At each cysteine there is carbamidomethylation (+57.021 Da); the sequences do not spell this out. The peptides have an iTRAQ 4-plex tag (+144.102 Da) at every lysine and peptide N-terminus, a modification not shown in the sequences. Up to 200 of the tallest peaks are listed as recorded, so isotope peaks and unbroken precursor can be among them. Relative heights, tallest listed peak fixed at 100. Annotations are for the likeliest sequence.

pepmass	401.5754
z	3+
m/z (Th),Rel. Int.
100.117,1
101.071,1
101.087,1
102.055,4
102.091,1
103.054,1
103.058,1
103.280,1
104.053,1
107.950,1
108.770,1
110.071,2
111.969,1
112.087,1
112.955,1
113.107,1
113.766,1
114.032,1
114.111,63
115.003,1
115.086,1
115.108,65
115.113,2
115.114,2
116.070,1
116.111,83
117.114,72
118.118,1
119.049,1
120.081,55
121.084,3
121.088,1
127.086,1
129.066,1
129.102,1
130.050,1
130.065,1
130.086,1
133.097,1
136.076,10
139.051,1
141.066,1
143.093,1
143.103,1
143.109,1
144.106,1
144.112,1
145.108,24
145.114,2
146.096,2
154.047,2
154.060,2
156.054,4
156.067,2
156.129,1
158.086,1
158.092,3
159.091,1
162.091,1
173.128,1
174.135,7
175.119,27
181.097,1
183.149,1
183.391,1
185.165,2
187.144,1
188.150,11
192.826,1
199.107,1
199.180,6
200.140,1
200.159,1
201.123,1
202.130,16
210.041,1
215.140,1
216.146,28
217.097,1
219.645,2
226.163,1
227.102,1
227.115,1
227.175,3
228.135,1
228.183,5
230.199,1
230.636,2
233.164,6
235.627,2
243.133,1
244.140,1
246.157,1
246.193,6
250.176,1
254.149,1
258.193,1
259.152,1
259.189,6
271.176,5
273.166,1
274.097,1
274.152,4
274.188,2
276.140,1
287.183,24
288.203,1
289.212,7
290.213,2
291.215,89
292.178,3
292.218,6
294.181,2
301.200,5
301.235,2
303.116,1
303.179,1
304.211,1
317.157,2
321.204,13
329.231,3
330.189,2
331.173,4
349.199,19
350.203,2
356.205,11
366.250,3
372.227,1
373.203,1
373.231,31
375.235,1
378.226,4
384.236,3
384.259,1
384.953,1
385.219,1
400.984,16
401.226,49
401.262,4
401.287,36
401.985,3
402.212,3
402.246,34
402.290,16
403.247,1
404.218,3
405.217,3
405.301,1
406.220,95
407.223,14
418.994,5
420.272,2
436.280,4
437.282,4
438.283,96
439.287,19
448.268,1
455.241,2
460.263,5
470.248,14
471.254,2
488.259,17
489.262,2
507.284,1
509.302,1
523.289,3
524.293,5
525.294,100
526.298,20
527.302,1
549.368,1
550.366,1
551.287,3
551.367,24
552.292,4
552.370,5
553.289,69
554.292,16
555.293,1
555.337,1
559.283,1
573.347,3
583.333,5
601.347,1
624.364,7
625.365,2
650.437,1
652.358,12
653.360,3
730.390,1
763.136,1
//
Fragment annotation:
| m/z | ion |
|---|---|
| 291.22 | y1 |
| 438.28 | y2 |
| 219.65 | y2^2 |
| 551.37 | y3 |
| 650.44 | y4 |
| 202.13 | b1 |
| 349.20 | b2 |
| 406.22 | b3 |
| 553.29 | b4 |
| 652.36 | b5 |
| 274.19 | y1-NH3 |
| 420.27 | y2-H2O |
| 174.14 | a1 |
| 321.20 | a2 |
| 378.23 | a3 |
| 525.29 | a4 |
| 624.36 | a5 |
| 120.08 | immonium F |
| 145.11 | cleaved tag |
| 114.11 | tag reporter |
| 115.11 | tag reporter |
| 115.11 | tag reporter |
| 115.11 | tag reporter |
| 116.11 | tag reporter |
| 117.11 | tag reporter |
| 118.12 | tag reporter iso1 |
| 121.08 | immonium F iso1 |
| 292.22 | y1 iso1 |
| 350.20 | b2 iso1 |
| 407.22 | b3 iso1 |
| 439.29 | y2 iso1 |
| 526.30 | a4 iso1 |
| 527.30 | a4 iso2 |
| 552.37 | y3 iso1 |
| 554.29 | b4 iso1 |
| 555.29 | b4 iso2 |
| 625.37 | a5 iso1 |
| 653.36 | b5 iso1 |
First choice: GFGFVLFK
Confidence: secure, 99%
Mods: only the fixed ones; Theoretical neutral mass: 1201.7103 Da; Matched intensity: 64%; Bonds covered: 7 of 7; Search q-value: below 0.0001; Stretches of unproven order: none

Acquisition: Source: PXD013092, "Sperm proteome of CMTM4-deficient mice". The biological material was derived from Mus musculus. Digestion: trypsin. Acquisition instrument: Q Exactive.